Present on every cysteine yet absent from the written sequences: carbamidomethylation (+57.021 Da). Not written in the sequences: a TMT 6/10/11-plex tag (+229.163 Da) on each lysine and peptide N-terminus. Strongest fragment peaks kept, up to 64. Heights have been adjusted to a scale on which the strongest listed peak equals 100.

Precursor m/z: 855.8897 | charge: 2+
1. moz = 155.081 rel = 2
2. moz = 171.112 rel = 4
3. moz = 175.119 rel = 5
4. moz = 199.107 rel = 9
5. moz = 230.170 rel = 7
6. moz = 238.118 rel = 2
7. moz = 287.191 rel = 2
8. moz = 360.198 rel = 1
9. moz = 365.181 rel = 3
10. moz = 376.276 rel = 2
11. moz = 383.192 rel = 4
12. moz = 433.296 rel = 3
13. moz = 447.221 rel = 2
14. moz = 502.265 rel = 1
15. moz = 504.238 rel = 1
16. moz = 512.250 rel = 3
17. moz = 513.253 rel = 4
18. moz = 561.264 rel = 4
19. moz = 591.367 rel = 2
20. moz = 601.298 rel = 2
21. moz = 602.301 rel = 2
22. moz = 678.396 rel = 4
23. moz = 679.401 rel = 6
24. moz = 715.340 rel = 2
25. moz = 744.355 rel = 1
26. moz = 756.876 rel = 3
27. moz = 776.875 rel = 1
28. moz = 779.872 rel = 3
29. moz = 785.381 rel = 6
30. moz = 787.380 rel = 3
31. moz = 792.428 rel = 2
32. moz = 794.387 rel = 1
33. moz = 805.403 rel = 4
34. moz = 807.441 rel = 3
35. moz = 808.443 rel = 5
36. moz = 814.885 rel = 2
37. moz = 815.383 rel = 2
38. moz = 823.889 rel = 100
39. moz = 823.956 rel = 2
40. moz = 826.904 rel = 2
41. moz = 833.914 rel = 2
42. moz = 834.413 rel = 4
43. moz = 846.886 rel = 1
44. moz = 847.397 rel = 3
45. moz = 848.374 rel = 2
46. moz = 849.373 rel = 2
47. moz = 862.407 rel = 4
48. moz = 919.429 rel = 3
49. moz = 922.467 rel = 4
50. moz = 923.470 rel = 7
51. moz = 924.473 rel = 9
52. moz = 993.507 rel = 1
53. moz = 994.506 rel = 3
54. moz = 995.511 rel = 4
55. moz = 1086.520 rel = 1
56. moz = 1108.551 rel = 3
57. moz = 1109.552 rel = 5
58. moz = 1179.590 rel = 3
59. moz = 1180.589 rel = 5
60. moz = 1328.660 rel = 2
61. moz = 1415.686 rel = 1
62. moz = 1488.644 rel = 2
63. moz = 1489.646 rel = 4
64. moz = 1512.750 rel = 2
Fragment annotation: 175.119: y1 +R, 360.198: y3 +GQ, 849.373: y8, 287.191: b1 +G, 447.221: b2 +C, 504.238: b3 +G, 561.264: b4 +G, 715.340: b6 +PG, 862.407: b7 +F, 919.429: b8 +G, 1086.520: y11-CH4SO, 834.413: a7, 823.889: parent-CH4SO²⁺, 846.886: parent-H2O²⁺, 230.170: cleaved tag
Potential peptides:
1. GCGGPGFGPGMM(ox)GQR | 50%
2. GCGGPGFGPGM(ox)MGQR | 40%

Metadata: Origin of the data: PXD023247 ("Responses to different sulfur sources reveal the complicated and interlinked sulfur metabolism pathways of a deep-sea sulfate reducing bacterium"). Sample origin: Oceanidesulfovibrio marinus. The enzyme used for digestion was trypsin. The fragmentation method was HCD, and the measurements were made on Q Exactive Plus.